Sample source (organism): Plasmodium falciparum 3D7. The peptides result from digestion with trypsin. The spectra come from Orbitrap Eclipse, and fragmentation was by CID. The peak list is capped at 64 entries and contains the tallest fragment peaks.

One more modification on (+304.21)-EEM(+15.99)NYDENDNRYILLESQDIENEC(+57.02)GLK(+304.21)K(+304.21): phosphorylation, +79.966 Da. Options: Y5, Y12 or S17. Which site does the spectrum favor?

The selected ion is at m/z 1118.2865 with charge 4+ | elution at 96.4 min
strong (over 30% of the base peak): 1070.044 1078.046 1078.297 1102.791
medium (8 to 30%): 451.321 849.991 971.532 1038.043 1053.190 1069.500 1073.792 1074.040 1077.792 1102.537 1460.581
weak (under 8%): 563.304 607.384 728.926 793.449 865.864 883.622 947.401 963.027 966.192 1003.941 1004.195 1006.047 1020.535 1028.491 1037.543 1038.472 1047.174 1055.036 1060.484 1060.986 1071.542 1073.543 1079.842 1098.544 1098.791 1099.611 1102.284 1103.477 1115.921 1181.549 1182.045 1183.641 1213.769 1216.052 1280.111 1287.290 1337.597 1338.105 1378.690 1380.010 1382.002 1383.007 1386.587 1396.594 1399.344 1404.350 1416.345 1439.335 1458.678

The peptide is (+304.21)-EEM(+15.99)NYDENDNRYILLES(+79.97)QDIENEC(+57.02)GLK(+304.21)K(+304.21), with the modification on S17. The ion evidence from b13 2+ at 1003.941, y12 2+ at 1055.036 and b14 2+ at 1060.484 matches a modified S17 and not a modification on Y12. A fit to y19 3+ at 1004.195, y12 2+ at 1055.036 and b9 at 1460.581 is obtained with S17 and not with Y5.

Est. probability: 0.99
Labelled peaks: 451.321 is y1 | 563.304 is b2 | 607.384 is y5 2+ | 728.926 is y7 2+ | 793.449 is y8 2+ | 849.991 is y9 2+ | 865.864 is b11 2+ | 883.622 is y2 | 947.401 is b12 2+ | 963.027 is y11-NH3 2+ | 971.532 is y11 2+ | 1003.941 is b13 2+ | 1004.195 is y19 3+ | 1006.047 is y12-H3PO4 2+ | 1038.472 is b6-CH4SO | 1055.036 is y12 2+ | 1060.484 is b14 2+ | 1060.986 is b14 2+ iso1 | 1102.284 is precursor-CH4SO 4+ | 1102.537 is precursor-CH4SO 4+ iso1 | 1102.791 is precursor-CH4SO 4+ iso2 | 1181.549 is b16 2+ | 1182.045 is b16 2+ iso1 | 1183.641 is y15-H3PO4 2+ | 1213.769 is y5 | 1216.052 is b17-H3PO4 2+ | 1337.597 is b19-H3PO4 2+ | 1338.105 is b19-H3PO4 2+ iso1 | 1386.587 is b19 2+ | 1396.594 is b9-CH4SO | 1458.678 is b21-H3PO4 2+ | 1460.581 is b9